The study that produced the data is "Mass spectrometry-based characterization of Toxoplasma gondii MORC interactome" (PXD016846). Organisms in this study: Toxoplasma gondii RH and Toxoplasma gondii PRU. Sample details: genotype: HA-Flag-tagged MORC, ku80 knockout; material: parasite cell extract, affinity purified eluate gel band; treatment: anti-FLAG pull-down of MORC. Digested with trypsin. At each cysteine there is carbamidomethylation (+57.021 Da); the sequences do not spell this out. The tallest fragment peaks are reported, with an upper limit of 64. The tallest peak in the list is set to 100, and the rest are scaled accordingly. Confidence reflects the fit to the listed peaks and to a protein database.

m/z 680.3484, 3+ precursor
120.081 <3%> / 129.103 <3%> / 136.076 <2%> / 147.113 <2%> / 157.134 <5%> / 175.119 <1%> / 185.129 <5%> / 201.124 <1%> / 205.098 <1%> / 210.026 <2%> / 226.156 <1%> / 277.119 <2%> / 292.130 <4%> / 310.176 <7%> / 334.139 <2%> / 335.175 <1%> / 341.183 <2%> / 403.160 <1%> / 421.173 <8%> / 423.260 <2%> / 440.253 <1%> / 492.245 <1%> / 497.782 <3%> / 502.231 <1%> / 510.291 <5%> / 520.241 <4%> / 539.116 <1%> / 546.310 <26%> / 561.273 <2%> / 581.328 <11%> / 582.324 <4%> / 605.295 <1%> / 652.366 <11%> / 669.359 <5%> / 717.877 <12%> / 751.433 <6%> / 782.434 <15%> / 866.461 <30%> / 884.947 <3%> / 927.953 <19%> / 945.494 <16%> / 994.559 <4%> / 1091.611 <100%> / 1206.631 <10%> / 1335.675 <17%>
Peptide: LASGFEVEDPKDVAASLYK - confident
Mods: none; Calculated monoisotopic mass: 2038.0259 Da; Precursor error: -1.2 ppm; Matched intensity: 85%
Assignments:
ion	m/z
y1	147.11
y2	310.18
y3	423.26
y4	510.29
y5	581.33
y6	652.37
y7	751.43
y8	866.46
y9	994.56
y9++	497.78
y10	1091.61
y10++	546.31
y11	1206.63
y12	1335.68
y13++	717.88
y17++	927.95
b2	185.13
b6	605.30
y1-H2O	129.10
a2	157.13
SL internal	201.12
GF internal	205.10
PK internal	226.16
FE internal	277.12
SGF internal	292.13
GFE internal	334.14
DPK internal	341.18
SGFE internal	421.17
PKDV internal	440.25
PKDVAA internal	582.32
imm. F	120.08
imm. Y	136.08